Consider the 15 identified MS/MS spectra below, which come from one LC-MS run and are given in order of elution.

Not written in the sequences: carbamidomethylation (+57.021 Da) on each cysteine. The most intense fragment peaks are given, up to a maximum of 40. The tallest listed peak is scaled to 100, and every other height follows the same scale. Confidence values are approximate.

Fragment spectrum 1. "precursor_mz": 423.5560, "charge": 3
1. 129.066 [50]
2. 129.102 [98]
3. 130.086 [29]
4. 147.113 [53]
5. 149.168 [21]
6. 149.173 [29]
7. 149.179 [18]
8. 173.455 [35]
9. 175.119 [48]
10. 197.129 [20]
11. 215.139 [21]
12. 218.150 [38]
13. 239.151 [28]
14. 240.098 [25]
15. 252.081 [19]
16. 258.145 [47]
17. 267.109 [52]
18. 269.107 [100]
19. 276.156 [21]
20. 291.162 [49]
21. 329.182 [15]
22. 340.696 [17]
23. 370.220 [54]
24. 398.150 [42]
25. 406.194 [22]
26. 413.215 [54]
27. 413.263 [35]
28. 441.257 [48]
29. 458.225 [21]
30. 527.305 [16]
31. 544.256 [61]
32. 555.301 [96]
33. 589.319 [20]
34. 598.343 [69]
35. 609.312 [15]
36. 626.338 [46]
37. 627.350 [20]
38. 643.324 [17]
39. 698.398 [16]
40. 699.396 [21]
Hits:
* VRNANAVMHEK (99%)
Theoretical neutral mass: 1267.6455 Da
Precursor error: +0.5 ppm
Share of listed intensity explained: 57%
Backbone bonds with an ion: 8 of 10
Fragment ions: 129.102 y1-H2O, 130.086 y1-NH3, 147.113 y1, 239.151 b2-NH3, 258.145 y2-H2O, 276.156 y2, 370.220 b3, 398.150 int. MHE, 406.194 y7-NH3++, 413.215 y3, 413.263 a4, 441.257 b4, 527.305 a5, 544.256 y4, 555.301 b5, 598.343 a6, 609.312 b6-NH3, 626.338 b6, 643.324 y5

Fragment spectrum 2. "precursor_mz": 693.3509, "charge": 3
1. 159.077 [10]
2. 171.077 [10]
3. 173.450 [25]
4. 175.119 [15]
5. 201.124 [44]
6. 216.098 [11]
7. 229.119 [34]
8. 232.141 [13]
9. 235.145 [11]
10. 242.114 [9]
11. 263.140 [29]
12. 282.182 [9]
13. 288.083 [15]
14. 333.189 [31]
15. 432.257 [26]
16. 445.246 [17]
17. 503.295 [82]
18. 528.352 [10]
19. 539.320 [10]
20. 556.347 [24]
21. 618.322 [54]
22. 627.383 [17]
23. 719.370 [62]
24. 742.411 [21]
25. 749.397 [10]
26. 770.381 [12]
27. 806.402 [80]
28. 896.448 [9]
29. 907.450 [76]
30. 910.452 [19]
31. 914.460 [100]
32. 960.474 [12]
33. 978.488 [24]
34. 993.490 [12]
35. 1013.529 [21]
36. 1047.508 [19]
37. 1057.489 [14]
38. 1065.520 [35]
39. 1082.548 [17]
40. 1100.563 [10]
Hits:
* KITNVADGDVSATSTDAVTGR (99%)
Theoretical neutral mass: 2077.0287 Da
Precursor error: +1.0 ppm
Share of listed intensity explained: 80%
Backbone bonds with an ion: 15 of 20
Fragment ions: 159.077 int. SA, 175.119 y1, 201.124 int. VT, 216.098 int. TN, 232.141 y2, 288.083 int. DGD, 333.189 y3, 432.257 y4, 503.295 y5, 528.352 a5, 539.320 b5-NH3, 556.347 b5, 618.322 y6, 627.383 b6, 719.370 y7, 742.411 b7, 806.402 y8, 896.448 b9-H2O, 907.450 y9, 914.460 b9, 960.474 y10-H2O, 978.488 y10, 1013.529 b10, 1047.508 y11-H2O, 1065.520 y11, 1082.548 b11-H2O, 1100.563 b11

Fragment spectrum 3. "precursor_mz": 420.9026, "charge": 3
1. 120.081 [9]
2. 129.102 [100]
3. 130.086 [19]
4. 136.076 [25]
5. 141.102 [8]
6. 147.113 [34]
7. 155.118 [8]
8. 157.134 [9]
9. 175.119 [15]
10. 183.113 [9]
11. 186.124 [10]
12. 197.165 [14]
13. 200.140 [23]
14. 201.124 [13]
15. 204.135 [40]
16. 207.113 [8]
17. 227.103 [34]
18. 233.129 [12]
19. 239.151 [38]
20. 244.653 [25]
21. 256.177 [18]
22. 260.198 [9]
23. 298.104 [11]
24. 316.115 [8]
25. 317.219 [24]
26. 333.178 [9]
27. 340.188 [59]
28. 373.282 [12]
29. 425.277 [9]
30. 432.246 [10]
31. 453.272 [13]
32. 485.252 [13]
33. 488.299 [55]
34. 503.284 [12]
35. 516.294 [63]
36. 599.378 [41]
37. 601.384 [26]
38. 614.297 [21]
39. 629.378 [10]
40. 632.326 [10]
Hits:
* VRPYIEADLGK (99%)
Theoretical neutral mass: 1259.6874 Da
Precursor error: -1.1 ppm
Share of listed intensity explained: 59%
Backbone bonds with an ion: 8 of 10
Fragment ions: 120.081 b2-NH3++, 129.102 y1-H2O, 130.086 y1-NH3, 136.076 imm Y, 147.113 y1, 186.124 y2-H2O, 204.135 y2, 239.151 b2-NH3, 256.177 b2, 298.104 int. EAD-H2O, 316.115 int. EAD, 317.219 y3, 432.246 y4, 488.299 a4, 503.284 y5, 516.294 b4, 601.384 a5, 629.378 b5, 632.326 y6

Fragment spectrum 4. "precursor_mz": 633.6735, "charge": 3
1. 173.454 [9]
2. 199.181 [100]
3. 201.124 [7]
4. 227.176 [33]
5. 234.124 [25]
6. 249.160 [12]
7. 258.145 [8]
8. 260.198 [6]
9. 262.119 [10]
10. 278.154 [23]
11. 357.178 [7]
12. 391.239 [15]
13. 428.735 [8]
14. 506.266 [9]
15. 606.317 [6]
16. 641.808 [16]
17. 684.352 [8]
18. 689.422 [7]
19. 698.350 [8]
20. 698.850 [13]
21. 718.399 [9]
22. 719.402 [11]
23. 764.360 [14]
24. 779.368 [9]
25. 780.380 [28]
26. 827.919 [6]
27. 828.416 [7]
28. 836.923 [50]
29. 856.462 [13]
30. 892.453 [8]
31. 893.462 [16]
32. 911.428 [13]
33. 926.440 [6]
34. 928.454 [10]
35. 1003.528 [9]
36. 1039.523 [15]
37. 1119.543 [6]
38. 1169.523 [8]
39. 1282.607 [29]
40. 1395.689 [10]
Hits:
* IIIYSRDEFKQDLMK (99%)
Theoretical neutral mass: 1897.9972 Da
Precursor error: +0.8 ppm
Share of listed intensity explained: 52%
Backbone bonds with an ion: 7 of 14
Fragment ions: 199.181 a2, 227.176 b2, 278.154 y2, 357.178 int. QDL, 391.239 y3, 506.266 y4, 698.850 y11++, 780.380 y12++, 827.919 y13-H2O++, 828.416 y13-NH3++, 836.923 y13++, 892.453 y7-NH3, 893.462 y14++

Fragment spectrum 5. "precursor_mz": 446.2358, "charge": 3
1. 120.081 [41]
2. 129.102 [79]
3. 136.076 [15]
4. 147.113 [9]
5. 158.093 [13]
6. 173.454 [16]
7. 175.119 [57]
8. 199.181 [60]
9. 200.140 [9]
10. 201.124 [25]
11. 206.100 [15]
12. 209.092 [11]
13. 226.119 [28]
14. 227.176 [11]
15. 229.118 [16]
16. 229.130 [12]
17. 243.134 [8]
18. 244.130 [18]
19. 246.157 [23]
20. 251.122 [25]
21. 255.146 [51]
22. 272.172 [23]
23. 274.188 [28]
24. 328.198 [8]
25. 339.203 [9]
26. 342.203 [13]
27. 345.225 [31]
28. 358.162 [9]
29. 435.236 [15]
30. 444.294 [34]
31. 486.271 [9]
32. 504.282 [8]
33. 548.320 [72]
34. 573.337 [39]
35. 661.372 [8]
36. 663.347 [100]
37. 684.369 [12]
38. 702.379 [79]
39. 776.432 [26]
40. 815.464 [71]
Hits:
* MFDKLEEVVAR (99%)
Theoretical neutral mass: 1335.6857 Da
Precursor error: -0.1 ppm
Share of listed intensity explained: 41%
Backbone bonds with an ion: 7 of 10
Fragment ions: 120.081 imm F, 158.093 y1-NH3, 175.119 y1, 229.130 y2-NH3, 246.157 y2, 251.122 a2, 328.198 y3-NH3, 345.225 y3, 358.162 int. EEV, 444.294 y4, 504.282 int. FDKL, 573.337 y5, 684.369 y6-H2O, 702.379 y6, 815.464 y7

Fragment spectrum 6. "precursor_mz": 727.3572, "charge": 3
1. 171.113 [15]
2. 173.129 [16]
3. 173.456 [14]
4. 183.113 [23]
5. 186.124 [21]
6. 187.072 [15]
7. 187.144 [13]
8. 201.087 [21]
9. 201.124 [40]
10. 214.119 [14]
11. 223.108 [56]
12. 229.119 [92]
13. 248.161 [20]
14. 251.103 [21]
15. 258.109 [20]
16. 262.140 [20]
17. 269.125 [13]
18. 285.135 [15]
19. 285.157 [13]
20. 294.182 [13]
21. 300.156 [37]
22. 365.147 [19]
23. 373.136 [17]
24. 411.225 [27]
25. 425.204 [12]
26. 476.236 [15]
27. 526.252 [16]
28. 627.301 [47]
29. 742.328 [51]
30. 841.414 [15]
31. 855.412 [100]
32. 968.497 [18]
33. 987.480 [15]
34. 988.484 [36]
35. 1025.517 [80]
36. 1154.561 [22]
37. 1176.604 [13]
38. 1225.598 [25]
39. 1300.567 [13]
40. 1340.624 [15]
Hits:
* LGLNVFHVDEENSHIDVDK (90%)
Theoretical neutral mass: 2179.0546 Da
Precursor error: -2.2 ppm
Share of listed intensity explained: 6%
Backbone bonds with an ion: 4 of 18
Fragment ions: 171.113 b2, 262.140 y2, 476.236 y4, 1300.567 y11

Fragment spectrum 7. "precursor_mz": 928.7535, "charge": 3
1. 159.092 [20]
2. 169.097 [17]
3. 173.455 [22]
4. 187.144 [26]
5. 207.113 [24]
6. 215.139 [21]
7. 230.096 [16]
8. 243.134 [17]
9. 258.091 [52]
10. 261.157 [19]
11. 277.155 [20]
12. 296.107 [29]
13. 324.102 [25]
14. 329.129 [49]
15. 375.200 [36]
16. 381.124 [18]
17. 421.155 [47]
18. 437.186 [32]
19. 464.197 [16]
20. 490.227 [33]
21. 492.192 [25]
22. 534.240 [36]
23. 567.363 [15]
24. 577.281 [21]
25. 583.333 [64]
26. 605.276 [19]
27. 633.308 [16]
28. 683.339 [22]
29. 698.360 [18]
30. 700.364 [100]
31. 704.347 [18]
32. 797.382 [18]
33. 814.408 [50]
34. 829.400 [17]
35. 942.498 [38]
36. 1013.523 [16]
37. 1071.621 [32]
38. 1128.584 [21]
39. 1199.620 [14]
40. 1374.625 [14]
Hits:
* APCYLVCGYNEEEAWKNPLDNNK (99%)
Theoretical neutral mass: 2783.2320 Da
Precursor error: +2.4 ppm
Share of listed intensity explained: 74%
Backbone bonds with an ion: 13 of 22
Fragment ions: 159.092 imm W, 169.097 b2, 230.096 int. PC-CO, 258.091 int. PC, 261.157 y2, 277.155 int. YL, 296.107 int. CY-CO, 324.102 int. CY, 329.129 b3, 375.200 y3, 381.124 int. CGY, 421.155 int. PCY, 437.186 int. CYL, 464.197 a4, 490.227 y4, 492.192 b4, 534.240 int. PCYL, 577.281 a5, 605.276 b5, 633.308 int. PCYLV, 683.339 y6-NH3, 700.364 y6, 704.347 b6, 797.382 y7-NH3, 814.408 y7, 942.498 y8, 1128.584 y9, 1199.620 y10

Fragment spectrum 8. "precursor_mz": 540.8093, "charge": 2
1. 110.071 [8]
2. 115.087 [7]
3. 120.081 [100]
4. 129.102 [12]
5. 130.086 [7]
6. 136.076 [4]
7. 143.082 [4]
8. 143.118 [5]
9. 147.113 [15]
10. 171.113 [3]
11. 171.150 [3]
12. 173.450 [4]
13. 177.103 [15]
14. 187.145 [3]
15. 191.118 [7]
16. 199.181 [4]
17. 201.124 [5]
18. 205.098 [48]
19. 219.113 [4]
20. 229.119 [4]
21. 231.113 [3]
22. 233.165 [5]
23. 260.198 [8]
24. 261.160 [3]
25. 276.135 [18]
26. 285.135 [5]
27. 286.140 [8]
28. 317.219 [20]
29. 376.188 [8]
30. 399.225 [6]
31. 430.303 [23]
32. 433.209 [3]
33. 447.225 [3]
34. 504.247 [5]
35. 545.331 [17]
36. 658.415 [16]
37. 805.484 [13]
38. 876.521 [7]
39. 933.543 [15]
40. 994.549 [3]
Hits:
* FGAFIDIGLK (99%)
Theoretical neutral mass: 1079.6015 Da
Precursor error: +2.3 ppm
Share of listed intensity explained: 88%
Backbone bonds with an ion: 9 of 9
Fragment ions: 120.081 imm F, 129.102 y1-H2O, 130.086 y1-NH3, 143.118 int. IG-CO, 147.113 y1, 171.113 int. IG, 177.103 a2, 191.118 int. AF-CO, 201.124 int. ID-CO, 205.098 b2, 219.113 int. AF, 229.119 int. ID, 233.165 int. FI-CO, 260.198 y2, 261.160 int. FI, 276.135 b3, 286.140 int. DIG, 317.219 y3, 376.188 int. FID, 399.225 int. IDIG, 430.303 y4, 447.225 int. AFID, 545.331 y5, 658.415 y6, 805.484 y7, 876.521 y8, 933.543 y9

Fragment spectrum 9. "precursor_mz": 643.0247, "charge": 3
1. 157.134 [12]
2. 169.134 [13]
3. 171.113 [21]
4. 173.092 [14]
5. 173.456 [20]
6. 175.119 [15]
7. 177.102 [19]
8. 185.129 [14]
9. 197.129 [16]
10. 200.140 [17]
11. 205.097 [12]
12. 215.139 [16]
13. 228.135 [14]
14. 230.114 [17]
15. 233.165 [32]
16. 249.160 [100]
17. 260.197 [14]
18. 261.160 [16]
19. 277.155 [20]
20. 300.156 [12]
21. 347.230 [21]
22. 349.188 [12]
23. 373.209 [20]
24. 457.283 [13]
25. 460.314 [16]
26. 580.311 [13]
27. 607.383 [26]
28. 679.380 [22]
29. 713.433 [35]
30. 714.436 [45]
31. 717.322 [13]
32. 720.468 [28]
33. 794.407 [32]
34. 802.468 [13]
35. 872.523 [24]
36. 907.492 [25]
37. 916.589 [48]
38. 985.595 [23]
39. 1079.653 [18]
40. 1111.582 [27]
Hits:
* YIEEQGKYPVIFLSLK (99%)
Theoretical neutral mass: 1926.0503 Da
Precursor error: +1.0 ppm
Share of listed intensity explained: 35%
Backbone bonds with an ion: 8 of 15
Fragment ions: 249.160 a2, 260.197 y2, 277.155 b2, 347.230 y3, 349.188 int. GKY, 457.283 int. PVIF, 460.314 y4, 607.383 y5, 720.468 y6, 916.589 y8, 1079.653 y9

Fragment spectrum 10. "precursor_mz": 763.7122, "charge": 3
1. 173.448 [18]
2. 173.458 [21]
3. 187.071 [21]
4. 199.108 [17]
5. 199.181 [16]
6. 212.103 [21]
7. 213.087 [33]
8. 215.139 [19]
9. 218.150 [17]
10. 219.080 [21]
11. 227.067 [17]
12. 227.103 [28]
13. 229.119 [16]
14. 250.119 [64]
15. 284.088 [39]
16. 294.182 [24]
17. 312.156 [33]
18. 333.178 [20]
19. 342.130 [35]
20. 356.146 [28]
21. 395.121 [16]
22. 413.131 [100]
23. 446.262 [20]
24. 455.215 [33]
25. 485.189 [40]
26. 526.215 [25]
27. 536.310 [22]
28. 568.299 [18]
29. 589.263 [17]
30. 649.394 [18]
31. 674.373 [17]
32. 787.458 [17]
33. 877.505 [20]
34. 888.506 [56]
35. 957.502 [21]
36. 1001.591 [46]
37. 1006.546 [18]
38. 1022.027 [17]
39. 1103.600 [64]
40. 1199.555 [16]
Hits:
* NYPDVPEEELPEDIILEFK (90%)
Theoretical neutral mass: 2288.1100 Da
Precursor error: +2.1 ppm
Share of listed intensity explained: 39%
Backbone bonds with an ion: 7 of 18
Fragment ions: 250.119 a2, 294.182 y2, 312.156 int. PDV, 342.130 int. PED, 356.146 int. PEE, 455.215 int. VPEE, 485.189 int. PEEE, 536.310 y4, 568.299 int. PEDII, 589.263 b5, 649.394 y5, 877.505 y7, 1006.546 y8, 1103.600 y9

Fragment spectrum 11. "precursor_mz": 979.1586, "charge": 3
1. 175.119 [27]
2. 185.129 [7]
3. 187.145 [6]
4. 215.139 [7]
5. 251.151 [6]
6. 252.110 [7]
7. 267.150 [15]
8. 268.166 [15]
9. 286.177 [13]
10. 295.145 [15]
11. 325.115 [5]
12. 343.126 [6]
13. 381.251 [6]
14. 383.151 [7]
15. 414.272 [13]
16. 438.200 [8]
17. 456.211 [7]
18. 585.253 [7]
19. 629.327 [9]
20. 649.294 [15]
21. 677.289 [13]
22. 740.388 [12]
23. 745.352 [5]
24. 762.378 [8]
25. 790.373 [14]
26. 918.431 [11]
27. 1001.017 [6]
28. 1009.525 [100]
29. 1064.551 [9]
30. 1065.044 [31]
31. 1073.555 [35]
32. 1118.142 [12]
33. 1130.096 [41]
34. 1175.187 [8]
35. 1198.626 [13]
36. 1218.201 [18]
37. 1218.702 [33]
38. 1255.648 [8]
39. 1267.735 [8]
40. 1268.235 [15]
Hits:
* FFMNHLQPQALEFMEREIVLASER (90%)
Theoretical neutral mass: 2934.4521 Da
Precursor error: +0.7 ppm
Share of listed intensity explained: 66%
Backbone bonds with an ion: 8 of 23
Fragment ions: 175.119 y1, 185.129 int. AL, 251.151 int. HL, 252.110 int. NH, 267.150 a2, 295.145 b2, 383.151 int. MNH, 649.294 a5, 677.289 b5, 740.388 y12++, 762.378 a6, 790.373 b6, 918.431 b7, 1001.017 y17-NH3++, 1009.525 y17++, 1064.551 y18-H2O++, 1065.044 y18-NH3++, 1073.555 y18++, 1130.096 y19++, 1198.626 y20++, 1255.648 y21++

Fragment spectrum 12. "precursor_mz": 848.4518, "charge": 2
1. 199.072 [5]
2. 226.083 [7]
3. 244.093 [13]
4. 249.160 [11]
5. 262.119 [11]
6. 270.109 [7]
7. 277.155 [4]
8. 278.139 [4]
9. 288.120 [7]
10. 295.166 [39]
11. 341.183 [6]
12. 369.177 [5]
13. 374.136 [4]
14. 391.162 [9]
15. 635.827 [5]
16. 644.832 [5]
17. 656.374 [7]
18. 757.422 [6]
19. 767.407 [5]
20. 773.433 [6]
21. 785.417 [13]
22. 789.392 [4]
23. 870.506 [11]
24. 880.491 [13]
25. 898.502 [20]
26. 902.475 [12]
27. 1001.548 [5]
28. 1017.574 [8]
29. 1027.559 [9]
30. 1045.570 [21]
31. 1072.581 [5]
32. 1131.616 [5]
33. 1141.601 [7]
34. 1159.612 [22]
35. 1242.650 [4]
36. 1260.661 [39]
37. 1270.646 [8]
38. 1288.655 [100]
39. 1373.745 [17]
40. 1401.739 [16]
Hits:
* ESAVLREIFNEIYL (99%)
Theoretical neutral mass: 1694.8879 Da
Precursor error: +0.7 ppm
Share of listed intensity explained: 88%
Backbone bonds with an ion: 8 of 13
Fragment ions: 199.072 b2-H2O, 226.083 int. NE-H2O, 244.093 int. NE, 262.119 int. FN, 270.109 b3-H2O, 277.155 y2-H2O, 288.120 b3, 295.166 y2, 369.177 b4-H2O, 391.162 int. FNE, 635.827 b11-H2O++, 644.832 b11++, 656.374 b6, 757.422 a7, 767.407 b7-H2O, 785.417 b7, 870.506 a8, 880.491 b8-H2O, 898.502 b8, 1017.574 a9, 1027.559 b9-H2O, 1045.570 b9, 1131.616 a10, 1141.601 b10-H2O, 1159.612 b10, 1260.661 a11, 1270.646 b11-H2O, 1288.655 b11, 1373.745 a12, 1401.739 b12

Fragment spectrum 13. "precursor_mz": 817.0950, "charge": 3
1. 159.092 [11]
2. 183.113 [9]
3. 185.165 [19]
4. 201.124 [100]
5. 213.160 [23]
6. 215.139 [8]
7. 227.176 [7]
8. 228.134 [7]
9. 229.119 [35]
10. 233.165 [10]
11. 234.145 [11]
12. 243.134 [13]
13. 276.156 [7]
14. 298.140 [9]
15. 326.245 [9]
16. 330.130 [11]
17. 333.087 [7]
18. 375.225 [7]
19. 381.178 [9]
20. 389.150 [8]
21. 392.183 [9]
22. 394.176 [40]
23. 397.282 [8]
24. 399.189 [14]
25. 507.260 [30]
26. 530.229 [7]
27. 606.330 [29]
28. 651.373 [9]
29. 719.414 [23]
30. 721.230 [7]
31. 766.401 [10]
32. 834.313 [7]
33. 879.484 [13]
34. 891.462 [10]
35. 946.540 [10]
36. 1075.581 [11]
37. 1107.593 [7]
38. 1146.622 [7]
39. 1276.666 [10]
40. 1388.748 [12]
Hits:
* DLSTMIEEAIANSKNLIVICSK (90%)
Theoretical neutral mass: 2448.2604 Da
Precursor error: +1.1 ppm
Share of listed intensity explained: 68%
Backbone bonds with an ion: 7 of 21
Fragment ions: 185.165 int. IV-CO, 201.124 a2, 213.160 int. IV, 215.139 int. IE-CO, 227.176 int. LI, 228.134 int. NL, 229.119 b2, 234.145 y2, 243.134 int. IE, 298.140 b3-H2O, 326.245 int. LIV, 330.130 int. EEA, 394.176 y3, 399.189 b4-H2O, 507.260 y4, 530.229 b5-H2O, 606.330 y5, 719.414 y6, 946.540 y8
Likely also present: DICGDCDLIIEAAIENMEIKK, 3+, precursor 817.39. Ions: 389.150 b3, 721.230 b6, 891.462 y7, 1075.581 y9, 1146.622 y10, 1388.748 y12

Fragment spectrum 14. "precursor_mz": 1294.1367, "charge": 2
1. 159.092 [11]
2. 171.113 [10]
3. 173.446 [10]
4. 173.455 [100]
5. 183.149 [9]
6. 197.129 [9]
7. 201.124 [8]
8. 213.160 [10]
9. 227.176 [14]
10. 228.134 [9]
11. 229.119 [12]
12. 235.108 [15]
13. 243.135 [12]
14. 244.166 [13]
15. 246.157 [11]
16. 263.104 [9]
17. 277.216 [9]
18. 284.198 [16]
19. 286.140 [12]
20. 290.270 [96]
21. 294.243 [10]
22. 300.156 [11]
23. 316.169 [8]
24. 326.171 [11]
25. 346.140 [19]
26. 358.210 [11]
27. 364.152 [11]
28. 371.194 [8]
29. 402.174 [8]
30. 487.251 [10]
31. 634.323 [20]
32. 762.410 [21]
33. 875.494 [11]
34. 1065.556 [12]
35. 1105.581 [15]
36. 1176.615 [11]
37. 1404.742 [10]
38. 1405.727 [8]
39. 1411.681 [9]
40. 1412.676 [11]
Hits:
* VAIMYAGEIVEYGTLEDVFENPK (90%)
Theoretical neutral mass: 2586.2564 Da
Precursor error: +1.0 ppm
Share of listed intensity explained: 17%
Backbone bonds with an ion: 7 of 22
Fragment ions: 171.113 b2, 244.166 y2, 284.198 b3, 358.210 y3, 487.251 y4, 634.323 y5, 1176.615 b11, 1411.681 y12, 1412.676 y12 M+1

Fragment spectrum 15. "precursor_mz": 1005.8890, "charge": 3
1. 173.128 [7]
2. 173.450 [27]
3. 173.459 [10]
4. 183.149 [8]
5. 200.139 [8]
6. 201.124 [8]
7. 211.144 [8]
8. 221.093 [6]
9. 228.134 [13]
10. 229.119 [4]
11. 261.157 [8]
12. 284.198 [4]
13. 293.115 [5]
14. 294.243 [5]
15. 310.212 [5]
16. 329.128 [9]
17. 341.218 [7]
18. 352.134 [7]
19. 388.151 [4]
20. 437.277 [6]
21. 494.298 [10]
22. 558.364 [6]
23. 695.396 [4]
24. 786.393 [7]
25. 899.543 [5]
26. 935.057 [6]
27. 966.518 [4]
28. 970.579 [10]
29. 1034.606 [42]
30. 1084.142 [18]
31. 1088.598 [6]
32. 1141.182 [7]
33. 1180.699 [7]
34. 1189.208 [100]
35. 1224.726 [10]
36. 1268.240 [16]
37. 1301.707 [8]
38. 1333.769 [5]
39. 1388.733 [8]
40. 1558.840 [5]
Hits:
* MGYESAPLVGAAAATFGLISAVLIGGPLGRR (90%)
Theoretical neutral mass: 3014.6375 Da
Precursor error: +2.5 ppm
Share of listed intensity explained: 67%
Backbone bonds with an ion: 9 of 30
Fragment ions: 173.128 int. IS-CO, 183.149 int. PL-CO, 201.124 int. IS, 211.144 int. PL, 221.093 int. GY, 228.134 int. VGA, 284.198 int. GLI, 293.115 int. YE, 310.212 int. PLV, 341.218 int. LVGA, 352.134 b3, 695.396 y7-NH3, 899.543 y18++, 935.057 y19++, 970.579 y20++, 1034.606 y22++, 1084.142 y23++, 1180.699 y25-NH3++, 1189.208 y25++, 1224.726 y26++, 1268.240 y27++

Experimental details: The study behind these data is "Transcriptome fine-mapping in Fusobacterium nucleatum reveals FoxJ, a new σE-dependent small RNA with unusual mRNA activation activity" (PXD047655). The material is from Fusobacterium nucleatum subsp. nucleatum ATCC 23726. Recorded for this sample: strain: ATCC 23726; material: cells; genome: NZ_CP028109.1. Proteins were digested with trypsin. Recorded with HCD fragmentation (instrument: Orbitrap Fusion).